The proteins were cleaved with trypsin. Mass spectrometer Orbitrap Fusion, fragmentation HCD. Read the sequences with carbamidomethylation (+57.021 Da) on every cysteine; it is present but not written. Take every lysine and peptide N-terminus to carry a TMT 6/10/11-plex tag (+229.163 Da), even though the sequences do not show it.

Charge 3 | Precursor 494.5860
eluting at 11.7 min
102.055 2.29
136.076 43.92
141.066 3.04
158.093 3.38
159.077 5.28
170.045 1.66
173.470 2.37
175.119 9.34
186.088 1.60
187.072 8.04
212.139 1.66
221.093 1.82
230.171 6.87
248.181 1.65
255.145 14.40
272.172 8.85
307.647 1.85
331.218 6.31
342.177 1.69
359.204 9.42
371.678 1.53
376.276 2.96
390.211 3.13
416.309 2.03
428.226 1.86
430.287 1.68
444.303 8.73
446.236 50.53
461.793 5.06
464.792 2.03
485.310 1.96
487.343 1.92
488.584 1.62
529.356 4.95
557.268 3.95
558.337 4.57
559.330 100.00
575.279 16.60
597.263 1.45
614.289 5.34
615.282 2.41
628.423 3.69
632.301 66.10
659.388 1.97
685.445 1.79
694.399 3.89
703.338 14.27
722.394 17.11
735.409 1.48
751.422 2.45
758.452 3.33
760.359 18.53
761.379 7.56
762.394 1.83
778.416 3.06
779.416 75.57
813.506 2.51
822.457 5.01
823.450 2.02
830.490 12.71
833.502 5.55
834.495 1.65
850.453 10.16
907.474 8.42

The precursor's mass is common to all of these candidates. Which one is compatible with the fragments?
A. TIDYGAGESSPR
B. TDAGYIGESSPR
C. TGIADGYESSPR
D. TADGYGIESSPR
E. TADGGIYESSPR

A - TIDYGAGESSPR. b and y ions matched in the spectrum: 15 for A, 9 for B, 7 for C, 7 for D and 7 for E.

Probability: 0.99
Matched peaks:
- 559.330: b3
- 779.416: b5
- 632.301: y6
- 446.236: y4
- 136.076: Imm-Y
- 760.359: y8
- 722.394: b4
- 575.279: y5
- 255.145: y2-NH3
- 703.338: y7
- 850.453: b6
- 359.204: y3
- 175.119: y1
- 272.172: y2
- 444.303: b2
- 907.474: b7
- 187.072: internal GE
- 230.171: cleaved tag
- 331.218: b1
- 614.289: y6-H2O
- 159.077: internal GE-CO
- 822.457: a6
- 557.268: y5-H2O
- 694.399: a4
- 158.093: y1-NH3
- 751.422: a5
- 102.055: Imm-E
- 416.309: a2
- 428.226: y4-H2O
- 307.647: y6-H2O²⁺
- 221.093: internal YG
- 342.177: y3-NH3
- 488.584: precursor-H2O³⁺
- 186.088: internal GAG
- 371.678: y8-H2O²⁺